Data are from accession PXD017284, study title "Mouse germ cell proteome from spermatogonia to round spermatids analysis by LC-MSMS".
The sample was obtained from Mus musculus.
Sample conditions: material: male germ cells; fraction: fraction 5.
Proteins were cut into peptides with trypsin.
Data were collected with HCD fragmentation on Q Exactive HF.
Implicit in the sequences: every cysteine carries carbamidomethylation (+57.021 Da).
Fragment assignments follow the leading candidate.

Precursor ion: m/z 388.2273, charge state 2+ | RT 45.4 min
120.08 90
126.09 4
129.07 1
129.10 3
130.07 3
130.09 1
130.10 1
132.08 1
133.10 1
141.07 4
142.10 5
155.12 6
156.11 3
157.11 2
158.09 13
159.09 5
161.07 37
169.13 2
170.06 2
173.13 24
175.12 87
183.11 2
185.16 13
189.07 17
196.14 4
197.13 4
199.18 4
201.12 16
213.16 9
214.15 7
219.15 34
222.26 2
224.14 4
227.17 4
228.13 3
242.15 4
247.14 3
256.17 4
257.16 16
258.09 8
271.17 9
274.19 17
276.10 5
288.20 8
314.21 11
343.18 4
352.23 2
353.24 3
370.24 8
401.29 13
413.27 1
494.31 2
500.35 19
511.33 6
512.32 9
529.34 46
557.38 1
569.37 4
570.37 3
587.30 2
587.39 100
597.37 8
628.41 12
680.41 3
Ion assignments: 175.12 [y_1 +R] | 274.19 [y_2 +V] | 500.35 [y_4 +LL] | 587.39 [y_5 +S] | 189.07 [b_2 +GM] | 276.10 [b_3 +S] | 157.11 [y_1-H2O] | 158.09 [y_1-NH3] | 257.16 [y_2-NH3] | 370.24 [y_3-NH3] | 569.37 [y_5-H2O] | 258.09 [b_3-H2O] | 161.07 [a_2] | 173.13 [internal SL-CO] | 183.11 [internal SL-H2O] | 185.16 [internal LV-CO] | 199.18 [internal LL-CO] | 201.12 [internal SL] | 213.16 [internal LV] | 227.17 [internal LL] | 314.21 [internal SLL] | 413.27 [internal SLLV]
Candidate peptides:
#1 GMSLLVR - 95%
Molecular formula: C33H62N10O9S; Backbone bonds with an ion: 4 of 6; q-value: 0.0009; Observed mass: 774.440 Da; Order not shown by the fragments: G1-M2